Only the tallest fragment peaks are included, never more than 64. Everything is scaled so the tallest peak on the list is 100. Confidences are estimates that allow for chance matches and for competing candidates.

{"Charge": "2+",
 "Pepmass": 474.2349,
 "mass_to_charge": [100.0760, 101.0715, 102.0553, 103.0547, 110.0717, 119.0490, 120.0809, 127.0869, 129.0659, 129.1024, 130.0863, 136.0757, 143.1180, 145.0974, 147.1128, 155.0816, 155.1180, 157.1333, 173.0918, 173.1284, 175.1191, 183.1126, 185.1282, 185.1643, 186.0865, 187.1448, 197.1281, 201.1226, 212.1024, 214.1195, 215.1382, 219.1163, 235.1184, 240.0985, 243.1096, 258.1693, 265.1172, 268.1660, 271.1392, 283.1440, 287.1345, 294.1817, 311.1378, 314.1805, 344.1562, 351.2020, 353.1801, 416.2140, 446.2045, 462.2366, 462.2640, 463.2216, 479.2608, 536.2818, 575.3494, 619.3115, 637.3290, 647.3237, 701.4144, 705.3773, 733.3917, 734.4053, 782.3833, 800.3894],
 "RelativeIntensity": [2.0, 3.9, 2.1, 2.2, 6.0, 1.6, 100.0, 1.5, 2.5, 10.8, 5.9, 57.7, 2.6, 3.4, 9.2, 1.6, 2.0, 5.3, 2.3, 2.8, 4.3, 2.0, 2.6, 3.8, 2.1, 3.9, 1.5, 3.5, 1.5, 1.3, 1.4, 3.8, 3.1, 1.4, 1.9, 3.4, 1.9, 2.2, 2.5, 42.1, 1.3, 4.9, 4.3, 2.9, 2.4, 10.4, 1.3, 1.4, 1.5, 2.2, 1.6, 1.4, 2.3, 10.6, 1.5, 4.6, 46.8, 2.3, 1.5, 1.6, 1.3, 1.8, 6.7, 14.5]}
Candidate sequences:
* FYTGQGFK 0.99
Modified residues: none
Formula: C46H62N10O12
Cleavages seen: 7 of 7
Observed mass: 946.455 Da
Residues whose order the peaks leave open: none
Peak annotations:
120.0809  immonium F
136.0757  immonium Y
637.3290  y(6)+
283.1440  a(2)+
800.3894  y(7)+
129.1024  y(1)-H2O+
536.2818  y(5)+
351.2020  y(3)+
147.1128  y(1)+
782.3833  y(7)-H2O+
130.0863  y(1)-NH3+
294.1817  y(2)+
311.1378  b(2)+
101.0715  immonium Q
344.1562  int. TGQG
479.2608  y(4)+
462.2366  y(4)-NH3+
186.0865  int. GQ
243.1096  int. GQG
265.1172  int. YT
287.1345  int. TGQ

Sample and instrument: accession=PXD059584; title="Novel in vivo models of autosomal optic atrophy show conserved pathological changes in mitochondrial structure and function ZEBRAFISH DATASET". The origin of the sample is Danio rerio. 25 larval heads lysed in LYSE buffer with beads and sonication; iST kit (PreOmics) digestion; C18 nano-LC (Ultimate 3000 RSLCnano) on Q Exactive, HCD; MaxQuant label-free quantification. Experimental condition: material: larval heads. Proteolytic enzyme: trypsin. Mass spectrometer: Q Exactive. Fragment m/z values are singly charged equivalents where a charge could be assigned, and as recorded otherwise.